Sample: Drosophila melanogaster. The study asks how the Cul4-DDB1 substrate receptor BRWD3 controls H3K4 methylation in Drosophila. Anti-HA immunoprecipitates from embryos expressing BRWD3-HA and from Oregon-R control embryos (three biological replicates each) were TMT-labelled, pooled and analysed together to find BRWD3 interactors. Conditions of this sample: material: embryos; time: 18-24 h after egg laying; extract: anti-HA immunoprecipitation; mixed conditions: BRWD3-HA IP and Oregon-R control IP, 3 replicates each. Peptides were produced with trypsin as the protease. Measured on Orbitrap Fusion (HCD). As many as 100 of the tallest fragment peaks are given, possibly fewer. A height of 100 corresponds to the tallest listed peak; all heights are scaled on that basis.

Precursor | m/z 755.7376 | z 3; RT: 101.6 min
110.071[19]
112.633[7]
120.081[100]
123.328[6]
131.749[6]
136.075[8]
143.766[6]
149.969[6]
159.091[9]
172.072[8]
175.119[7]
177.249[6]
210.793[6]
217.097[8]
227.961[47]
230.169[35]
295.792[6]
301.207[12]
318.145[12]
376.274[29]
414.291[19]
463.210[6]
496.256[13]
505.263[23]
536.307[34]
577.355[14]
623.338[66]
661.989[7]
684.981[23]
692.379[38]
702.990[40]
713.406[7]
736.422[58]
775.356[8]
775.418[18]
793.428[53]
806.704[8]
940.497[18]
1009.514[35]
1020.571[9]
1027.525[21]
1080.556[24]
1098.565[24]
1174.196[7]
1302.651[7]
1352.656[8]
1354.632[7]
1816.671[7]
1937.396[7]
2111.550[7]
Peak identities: 120.081 imm F; 136.075 imm Y; 172.072 int. GN; 230.169 cleaved tag; 301.207 b1; 376.274 y1; 414.291 b2; 536.307 y2; 577.355 b3; 623.338 y3; 692.379 b4; 736.422 y4; 775.418 b5-H2O; 793.428 b5; 940.497 b6; 1009.514 b7-H2O; 1020.571 y7; 1027.525 b7; 1080.556 b8-H2O; 1098.565 b8; 1302.651 b10
Peptide call: [TMT6plex]-AIYDTFSAFGNILSC[Carbamidomethyl]K[TMT6plex]
Chance of being right: 99%
Modified residues: a TMT 6/10/11-plex tag on the N-terminus, carbamidomethylation on C15 and a TMT 6/10/11-plex tag on K16; Intensity explained: 66%; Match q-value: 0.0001; Taxon: Drosophila melanogaster; Observed mass: 2264.191 Da; Order not shown by the fragments: N11-I12